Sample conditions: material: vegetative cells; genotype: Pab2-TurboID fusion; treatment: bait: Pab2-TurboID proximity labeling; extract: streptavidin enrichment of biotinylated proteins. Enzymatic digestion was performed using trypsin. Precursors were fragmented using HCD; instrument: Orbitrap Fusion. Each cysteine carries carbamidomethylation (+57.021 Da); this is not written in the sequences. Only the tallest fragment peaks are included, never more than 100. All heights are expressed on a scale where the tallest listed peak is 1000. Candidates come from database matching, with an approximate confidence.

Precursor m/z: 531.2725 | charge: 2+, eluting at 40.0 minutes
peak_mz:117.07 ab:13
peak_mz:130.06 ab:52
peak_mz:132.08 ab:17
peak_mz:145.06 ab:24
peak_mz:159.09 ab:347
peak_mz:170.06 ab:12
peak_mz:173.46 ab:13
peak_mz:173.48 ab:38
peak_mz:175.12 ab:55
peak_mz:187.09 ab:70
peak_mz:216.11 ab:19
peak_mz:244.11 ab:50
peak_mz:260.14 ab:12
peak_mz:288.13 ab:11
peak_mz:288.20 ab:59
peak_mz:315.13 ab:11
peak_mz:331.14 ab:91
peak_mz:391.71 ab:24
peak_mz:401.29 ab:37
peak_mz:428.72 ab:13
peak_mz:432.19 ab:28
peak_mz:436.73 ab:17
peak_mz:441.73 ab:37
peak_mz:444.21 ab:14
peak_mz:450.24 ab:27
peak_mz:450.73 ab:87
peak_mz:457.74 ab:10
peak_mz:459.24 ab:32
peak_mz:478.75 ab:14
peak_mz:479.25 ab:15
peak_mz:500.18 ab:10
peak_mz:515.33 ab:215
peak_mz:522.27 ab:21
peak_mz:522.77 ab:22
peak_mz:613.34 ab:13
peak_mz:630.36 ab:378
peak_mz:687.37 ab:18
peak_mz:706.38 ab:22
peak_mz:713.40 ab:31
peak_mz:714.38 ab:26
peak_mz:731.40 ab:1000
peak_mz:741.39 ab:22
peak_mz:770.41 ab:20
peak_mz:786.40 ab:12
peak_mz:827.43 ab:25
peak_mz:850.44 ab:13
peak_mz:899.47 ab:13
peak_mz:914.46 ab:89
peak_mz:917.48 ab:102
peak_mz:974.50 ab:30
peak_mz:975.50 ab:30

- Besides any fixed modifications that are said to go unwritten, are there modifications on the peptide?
  No reportable modification.

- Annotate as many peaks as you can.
  y(1): 175.12
y(2): 288.20
y(3): 401.29
y(4): 515.33
y(5): 630.36
y(6): 731.40
y(7): 917.48
y(7)²⁺: 459.24
y(8): 974.50
b(2): 145.06
b(3): 331.14
b(4): 432.19
y(6)-H2O: 713.40
y(6)-NH3: 714.38
y(7)-H2O: 899.47
y(7)-H2O²⁺: 450.24
y(7)-NH3²⁺: 450.73
y(8)-H2O²⁺: 478.75
a(2): 117.07
precursor-H2O²⁺: 522.27
int(GW-CO): 216.11
int(GW): 244.11
int(WT-CO): 260.14
int(WT): 288.13
int(TDNL): 444.21
imm W: 159.09
y(8)-H2O²⁺+i: 479.25
precursor-H2O²⁺+i: 522.77
y(8)+i: 975.50

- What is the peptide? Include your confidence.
  SGWTDNLIR [99%]

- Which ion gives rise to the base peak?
  The ion observed at m/z 731.40 is y(6). It represents the last 6 residues (TDNLIR), charge 1+.

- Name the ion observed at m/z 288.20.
  The peak at m/z 288.20 is the ion y(2), which here means the last 2 residues (IR), charge 1+.

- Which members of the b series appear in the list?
  b2, b3 and b4.